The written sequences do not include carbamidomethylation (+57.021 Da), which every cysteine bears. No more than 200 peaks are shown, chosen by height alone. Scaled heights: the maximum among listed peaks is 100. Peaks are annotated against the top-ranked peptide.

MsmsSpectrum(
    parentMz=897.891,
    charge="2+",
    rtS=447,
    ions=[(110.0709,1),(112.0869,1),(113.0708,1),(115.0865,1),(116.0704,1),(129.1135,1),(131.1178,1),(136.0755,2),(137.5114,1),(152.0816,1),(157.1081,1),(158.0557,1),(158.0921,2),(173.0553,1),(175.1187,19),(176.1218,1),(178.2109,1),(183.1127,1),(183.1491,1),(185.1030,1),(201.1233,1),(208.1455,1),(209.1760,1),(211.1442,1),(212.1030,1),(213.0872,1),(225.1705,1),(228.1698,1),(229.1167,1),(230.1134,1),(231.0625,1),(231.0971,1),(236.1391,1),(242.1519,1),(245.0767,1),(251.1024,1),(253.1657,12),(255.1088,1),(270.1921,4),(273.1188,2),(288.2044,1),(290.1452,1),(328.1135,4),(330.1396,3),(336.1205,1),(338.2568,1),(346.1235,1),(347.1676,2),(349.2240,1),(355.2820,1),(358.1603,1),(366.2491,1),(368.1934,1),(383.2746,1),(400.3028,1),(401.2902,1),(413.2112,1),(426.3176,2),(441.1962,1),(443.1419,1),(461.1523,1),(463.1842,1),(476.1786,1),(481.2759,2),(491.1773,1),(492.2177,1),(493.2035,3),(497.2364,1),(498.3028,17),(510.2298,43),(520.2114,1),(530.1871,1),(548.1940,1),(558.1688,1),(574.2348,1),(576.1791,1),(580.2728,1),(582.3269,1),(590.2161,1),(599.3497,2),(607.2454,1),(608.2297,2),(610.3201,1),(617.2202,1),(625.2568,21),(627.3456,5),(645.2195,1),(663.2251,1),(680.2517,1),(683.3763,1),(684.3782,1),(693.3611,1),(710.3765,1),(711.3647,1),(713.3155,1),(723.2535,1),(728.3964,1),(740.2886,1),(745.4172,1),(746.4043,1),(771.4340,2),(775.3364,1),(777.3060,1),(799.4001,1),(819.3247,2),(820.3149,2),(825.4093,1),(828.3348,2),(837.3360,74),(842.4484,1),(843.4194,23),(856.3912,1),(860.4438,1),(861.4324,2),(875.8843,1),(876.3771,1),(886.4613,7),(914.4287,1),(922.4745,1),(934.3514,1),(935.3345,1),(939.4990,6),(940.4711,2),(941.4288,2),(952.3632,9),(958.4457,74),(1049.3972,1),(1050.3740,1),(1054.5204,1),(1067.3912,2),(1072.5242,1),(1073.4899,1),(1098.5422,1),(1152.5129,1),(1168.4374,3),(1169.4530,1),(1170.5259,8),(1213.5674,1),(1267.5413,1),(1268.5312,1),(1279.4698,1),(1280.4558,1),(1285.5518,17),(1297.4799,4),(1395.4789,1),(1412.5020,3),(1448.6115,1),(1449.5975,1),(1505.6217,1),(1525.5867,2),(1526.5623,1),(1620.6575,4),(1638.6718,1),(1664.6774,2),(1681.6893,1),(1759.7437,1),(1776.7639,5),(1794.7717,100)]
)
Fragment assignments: immonium R-NH3 (112.0869) | immonium R (129.1135) | immonium Y (136.0755) | y1-H2O (157.1081) | y1-NH3 (158.0921) | internal GD (173.0553) | y1 (175.1187) | y1 13C (176.1218) | internal LD-CO (201.1233) | internal DP (213.0872) | internal LD (229.1167) | internal DD (231.0625) | internal ET (231.0971) | internal DE (245.0767) | b2-NH3 (253.1657) | b2 (270.1921) | y2-NH3 (273.1188) | y2 (290.1452) | internal DDP (328.1135) | y3-NH3 (330.1396) | internal DYG (336.1205) | internal DET (346.1235) | y3 (347.1676) | a3 (355.2820) | internal LDE (358.1603) | b3-NH3 (366.2491) | b3 (383.2746) | b7-H2O 2+ (413.2112) | internal DDPD (443.1419) | internal DETD (461.1523) | b4-NH3 (481.2759) | internal PDDY (491.1773) | y4-H2O (492.2177) | y4-NH3 (493.2035) | b4 (498.3028) | y4 (510.2298) | internal PDDYG (548.1940) | a5 (599.3497) | y5-H2O (607.2454) | y5-NH3 (608.2297) | b5-NH3 (610.3201) | y5 (625.2568) | b5 (627.3456) | internal PDDYGD (663.2251) | b6-H2O (710.3765) | b6-NH3 (711.3647) | y6-NH3 (723.2535) | b6 (728.3964) | y6 (740.2886) | y7-H2O (819.3247) | y7-NH3 (820.3149) | b7-H2O (825.4093) | y7 (837.3360) | b7 (843.4194) | y8-H2O (934.3514) | y8-NH3 (935.3345) | b8-NH3 (941.4288) | y8 (952.3632) | b8 (958.4457) | y9 (1067.3912) | b10-H2O (1152.5129) | y10 (1168.4374) | b10 (1170.5259) | b11-H2O (1267.5413) | y11-H2O (1279.4698) | y11-NH3 (1280.4558) | b11 (1285.5518) | y11 (1297.4799) | y12-NH3 (1395.4789) | y12 (1412.5020) | b12 (1448.6115) | y13 (1525.5867) | b14 (1620.6575) | y14-NH3 (1664.6774) | y14 (1681.6893) | precursor (1794.7717)
ID: IRLDETDDPDDYGDR (secure, 99%)
Mods: none | Formula: C73H111N21O32 | Matched intensity: 88% | Bond coverage: 14 of 14 | Measured neutral mass: 1793.767 Da | Order not fixed by the main ion series: none

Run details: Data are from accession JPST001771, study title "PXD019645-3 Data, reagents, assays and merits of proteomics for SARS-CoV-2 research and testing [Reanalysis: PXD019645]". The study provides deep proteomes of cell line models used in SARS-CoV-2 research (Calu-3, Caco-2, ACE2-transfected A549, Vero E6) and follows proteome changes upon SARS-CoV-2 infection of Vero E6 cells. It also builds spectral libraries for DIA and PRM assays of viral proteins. Sample details: material: cells. Protein digestion was performed with trypsin. The spectra were recorded on Orbitrap Fusion Lumos.